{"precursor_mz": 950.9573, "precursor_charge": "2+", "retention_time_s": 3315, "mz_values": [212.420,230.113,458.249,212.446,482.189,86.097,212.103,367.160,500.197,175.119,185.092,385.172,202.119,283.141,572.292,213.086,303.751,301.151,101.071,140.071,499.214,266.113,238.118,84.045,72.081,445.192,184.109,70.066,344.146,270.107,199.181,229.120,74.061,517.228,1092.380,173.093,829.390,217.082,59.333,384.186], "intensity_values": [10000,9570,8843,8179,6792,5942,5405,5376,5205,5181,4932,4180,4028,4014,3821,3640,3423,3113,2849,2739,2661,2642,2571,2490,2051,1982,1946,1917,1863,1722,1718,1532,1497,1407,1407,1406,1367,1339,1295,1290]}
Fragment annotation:
* 175.12 = y1
* 458.25 = y3
* 572.29 = y4
* 829.39 = y6
* 230.11 = b2
* 301.15 = b3
* 517.23 = b5
* 212.10 = b2-H2O
* 213.09 = b2-NH3
* 283.14 = b3-H2O
* 384.19 = b4-H2O
* 385.17 = b4-NH3
* 499.21 = b5-H2O
* 500.20 = b5-NH3
* 101.07 = a1
* 202.12 = a2
* 173.09 = int(TA)
* 217.08 = int(TD)
* 229.12 = int(DL)
* 344.15 = int(DLD)
* 445.19 = int(TDLD)
* 70.07 = imm. P
* 72.08 = imm. V
* 74.06 = imm. T
* 84.05 = imm. E-H2O
* 86.10 = imm. L/I
Potential peptides: {"QTATDLDLVDQENPWR": "90%"}
Mods: none
Chemical formula: C81H125N23O30
Calculated mass: 1899.8963 Da
Error: +2.0 ppm
Bond coverage: 7 of 15
Source protein: Aspartate--tRNA(Asp/Asn) ligase (aspS, A0ABM9MLX5)
Species: Fructobacillus tropaeoli
Residues whose order the peaks leave open: Q1-T2, T4-D5, L6-D10, Q11-E12, P14-W15

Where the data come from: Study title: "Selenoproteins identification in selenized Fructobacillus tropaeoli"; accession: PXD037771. Sampled organism(s): Fructobacillus tropaeoli. Enzyme: trypsin. The mass spectrometer used was Q Exactive HF, with HCD as the fragmentation method.